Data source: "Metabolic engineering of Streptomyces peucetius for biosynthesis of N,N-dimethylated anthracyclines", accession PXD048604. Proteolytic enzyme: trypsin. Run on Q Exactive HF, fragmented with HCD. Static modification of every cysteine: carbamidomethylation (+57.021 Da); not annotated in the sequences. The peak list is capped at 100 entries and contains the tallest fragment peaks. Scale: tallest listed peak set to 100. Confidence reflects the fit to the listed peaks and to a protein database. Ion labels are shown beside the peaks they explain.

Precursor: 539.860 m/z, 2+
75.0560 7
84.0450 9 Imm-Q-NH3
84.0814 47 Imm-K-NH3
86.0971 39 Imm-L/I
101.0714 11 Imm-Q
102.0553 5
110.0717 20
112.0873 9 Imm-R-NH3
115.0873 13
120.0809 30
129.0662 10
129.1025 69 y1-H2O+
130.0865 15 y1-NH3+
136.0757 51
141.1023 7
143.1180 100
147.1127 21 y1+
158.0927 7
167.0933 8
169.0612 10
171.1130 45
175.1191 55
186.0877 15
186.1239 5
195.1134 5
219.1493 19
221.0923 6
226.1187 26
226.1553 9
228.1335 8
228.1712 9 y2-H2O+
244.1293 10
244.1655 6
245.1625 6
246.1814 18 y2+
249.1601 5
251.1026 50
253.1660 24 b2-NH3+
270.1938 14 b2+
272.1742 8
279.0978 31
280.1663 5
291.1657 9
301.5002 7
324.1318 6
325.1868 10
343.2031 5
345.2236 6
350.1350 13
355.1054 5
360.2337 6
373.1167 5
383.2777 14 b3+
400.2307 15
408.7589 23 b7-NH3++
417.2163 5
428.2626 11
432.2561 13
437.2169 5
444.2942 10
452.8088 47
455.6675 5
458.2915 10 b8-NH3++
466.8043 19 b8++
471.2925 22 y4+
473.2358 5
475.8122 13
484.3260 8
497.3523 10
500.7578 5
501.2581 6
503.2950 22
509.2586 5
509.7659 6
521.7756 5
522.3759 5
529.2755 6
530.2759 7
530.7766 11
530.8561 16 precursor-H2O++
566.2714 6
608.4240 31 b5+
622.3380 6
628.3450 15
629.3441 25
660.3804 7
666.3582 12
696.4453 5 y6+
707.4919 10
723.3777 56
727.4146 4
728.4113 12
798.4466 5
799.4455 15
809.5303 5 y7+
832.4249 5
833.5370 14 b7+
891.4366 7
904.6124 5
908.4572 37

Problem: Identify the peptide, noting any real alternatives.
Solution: LRLPKPQVK, 98%
Apparently also in the isolation window: AVGQGYASGLR, 2+, precursor 539.79. Ions: b2+ 171.1130, y1+ 175.1191, b3+ 228.1335, y3+ 345.2236, y4+ 432.2561, y5+ 503.2950, y6+ 666.3582, y7+ 723.3777, y9+ 908.4572